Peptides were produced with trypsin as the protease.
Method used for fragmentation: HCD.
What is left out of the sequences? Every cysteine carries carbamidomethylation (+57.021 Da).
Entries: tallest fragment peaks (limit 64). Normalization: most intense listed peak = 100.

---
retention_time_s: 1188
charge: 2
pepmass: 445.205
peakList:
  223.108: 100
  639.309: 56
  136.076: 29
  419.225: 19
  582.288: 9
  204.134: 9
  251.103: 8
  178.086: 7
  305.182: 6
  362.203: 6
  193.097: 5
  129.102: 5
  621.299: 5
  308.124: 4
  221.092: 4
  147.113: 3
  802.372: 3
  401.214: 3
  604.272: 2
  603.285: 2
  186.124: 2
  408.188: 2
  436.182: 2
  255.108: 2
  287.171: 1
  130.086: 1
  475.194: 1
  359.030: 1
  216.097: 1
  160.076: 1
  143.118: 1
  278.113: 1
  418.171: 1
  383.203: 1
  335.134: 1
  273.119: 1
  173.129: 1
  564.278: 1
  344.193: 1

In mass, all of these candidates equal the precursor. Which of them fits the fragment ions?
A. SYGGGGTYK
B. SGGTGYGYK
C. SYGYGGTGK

Answer: C (SYGYGGTGK).

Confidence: secure
Peak identities:
a2: 223.108
y7: 639.309
imm(Y): 136.076
y5: 419.225
y6: 582.288
y2: 204.134
b2: 251.103
y3: 305.182
y4: 362.203
int. YG-CO: 193.097
y1-H2O: 129.102
y7-H2O: 621.299
b3: 308.124
int. YG: 221.092
y1: 147.113
y8: 802.372
y5-H2O: 401.214
y2-H2O: 186.124
y3-H2O: 287.171
y1-NH3: 130.086
int. GGT: 216.097
int. GYG: 278.113
int. GYGG: 335.134
int. GGTG: 273.119
y6-H2O: 564.278
y4-H2O: 344.193